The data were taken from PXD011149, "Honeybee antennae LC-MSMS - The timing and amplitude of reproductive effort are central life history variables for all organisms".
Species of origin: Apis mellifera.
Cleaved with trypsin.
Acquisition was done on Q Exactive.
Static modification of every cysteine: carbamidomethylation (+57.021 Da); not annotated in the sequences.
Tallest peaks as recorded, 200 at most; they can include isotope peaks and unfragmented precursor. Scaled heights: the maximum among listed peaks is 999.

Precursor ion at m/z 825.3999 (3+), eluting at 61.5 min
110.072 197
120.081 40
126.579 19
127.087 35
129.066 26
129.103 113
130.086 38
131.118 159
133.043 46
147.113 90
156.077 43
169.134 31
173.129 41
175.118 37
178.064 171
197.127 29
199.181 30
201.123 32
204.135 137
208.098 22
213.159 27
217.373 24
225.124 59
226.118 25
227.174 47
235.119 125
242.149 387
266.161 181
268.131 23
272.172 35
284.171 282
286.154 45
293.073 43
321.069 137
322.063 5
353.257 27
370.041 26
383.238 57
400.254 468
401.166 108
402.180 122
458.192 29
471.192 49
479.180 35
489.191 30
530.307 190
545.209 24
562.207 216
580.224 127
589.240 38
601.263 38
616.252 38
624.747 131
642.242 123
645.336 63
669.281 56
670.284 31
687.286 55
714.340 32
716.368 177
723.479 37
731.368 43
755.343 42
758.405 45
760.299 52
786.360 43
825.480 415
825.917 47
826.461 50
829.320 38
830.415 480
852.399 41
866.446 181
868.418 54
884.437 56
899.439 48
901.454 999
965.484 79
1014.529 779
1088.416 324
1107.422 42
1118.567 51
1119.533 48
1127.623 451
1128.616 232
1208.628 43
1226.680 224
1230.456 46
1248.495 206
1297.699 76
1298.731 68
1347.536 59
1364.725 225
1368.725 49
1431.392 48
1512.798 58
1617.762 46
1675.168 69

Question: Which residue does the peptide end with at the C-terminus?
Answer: Lysine, symbol K.

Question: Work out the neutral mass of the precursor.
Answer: It comes to 2473.178 Da, via (m/z − 1.00728) × 3.

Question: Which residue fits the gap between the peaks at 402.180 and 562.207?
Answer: The gap comes to 160.027. The residue that fits is cysteine (C) with carbamidomethylation, residue mass 160.031.

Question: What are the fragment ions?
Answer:
ion	m/z
y1 +K	147.113
y2 +H	284.171
y3 +V	383.238
y4 +F	530.307
y5 +D	645.336
y6 +A	716.368
y7 +N	830.415
y8 +A	901.454
y9 +L	1014.529
y10 +I	1127.623
y11 +V	1226.680
y12 +A	1297.699
y15 +GSA	1512.798
b2 +LQ	242.149
b3 +C	402.180
b4 +C	562.207
b6 +PT	760.299
b12	1248.495
b13 +V	1347.536
y1-H2O	129.103
y1-NH3	130.086
y2-H2O	266.161
y8-NH3	884.437
b2-NH3	225.124
b5-NH3	642.242
b7-H2O	829.320
b10-H2O	1088.416
internal IL-CO	199.181
internal VI	213.159
internal IL	227.174
internal CC-CO	293.073
internal CC	321.069
internal PTSD	401.166
Imm-H	110.072
Imm-F	120.081
Imm-C(cam)	133.043
y10 isotope	1128.616

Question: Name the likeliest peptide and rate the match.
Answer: LQCCPTSDGSAAVILANADFVHK - 0.99

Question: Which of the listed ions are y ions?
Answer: y1, y2, y3, y4, y5, y6, y7, y8, y9, y10, y11, y12 and y15.

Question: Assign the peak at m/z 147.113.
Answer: For m/z 147.113, the assignment is y1: the last residue (K), charge 1+.